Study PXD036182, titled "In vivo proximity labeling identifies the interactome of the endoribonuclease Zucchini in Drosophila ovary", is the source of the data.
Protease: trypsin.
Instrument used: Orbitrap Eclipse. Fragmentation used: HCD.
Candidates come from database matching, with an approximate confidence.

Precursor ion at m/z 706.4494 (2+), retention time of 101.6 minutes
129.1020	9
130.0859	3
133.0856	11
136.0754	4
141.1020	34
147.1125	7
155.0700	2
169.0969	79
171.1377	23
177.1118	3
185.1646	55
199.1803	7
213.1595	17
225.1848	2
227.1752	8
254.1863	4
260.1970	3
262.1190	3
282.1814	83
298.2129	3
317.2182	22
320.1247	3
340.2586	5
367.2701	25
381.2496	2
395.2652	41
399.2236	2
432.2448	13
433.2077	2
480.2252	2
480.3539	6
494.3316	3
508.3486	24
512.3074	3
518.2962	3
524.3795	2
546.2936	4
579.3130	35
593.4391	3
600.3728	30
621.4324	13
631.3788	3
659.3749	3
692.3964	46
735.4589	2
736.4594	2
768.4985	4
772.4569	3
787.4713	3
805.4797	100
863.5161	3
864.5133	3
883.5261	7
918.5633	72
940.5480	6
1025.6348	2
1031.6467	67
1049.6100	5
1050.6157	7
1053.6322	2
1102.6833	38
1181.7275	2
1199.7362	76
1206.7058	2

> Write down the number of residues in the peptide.
Its length is 13 residues.

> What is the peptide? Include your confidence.
IVPALILLFDGLK, near certain, 99%

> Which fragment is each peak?
129.1020 y1-H2O; 130.0859 y1-NH3; 141.1020 PA-CO internal; 147.1125 y1; 169.0969 PA internal; 185.1646 a2; 199.1803 LI-CO internal; 213.1595 b2; 227.1752 LI internal; 260.1970 y2; 282.1814 PAL internal; 298.2129 ALI internal; 317.2182 y3; 320.1247 FDG internal; 340.2586 LIL internal; 381.2496 b4; 395.2652 PALI internal; 432.2448 y4; 433.2077 LFDG internal; 494.3316 b5; 508.3486 PALIL internal; 579.3130 y5; 600.3728 y11++; 621.4324 PALILL internal; 692.3964 y6; 787.4713 y7-H2O; 805.4797 y7; 918.5633 y8; 1031.6467 y9; 1102.6833 y10; 1181.7275 y11-H2O; 1199.7362 y11

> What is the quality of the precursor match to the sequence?
The calculated m/z equals 706.4498; accordingly, the error equals -0.5 ppm.

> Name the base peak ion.
m/z 805.4797 = y7; the last 7 residues (LLFDGLK), charge 1+.

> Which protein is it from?
GH01576p (msk, Q86NK4), residues 859 to 871.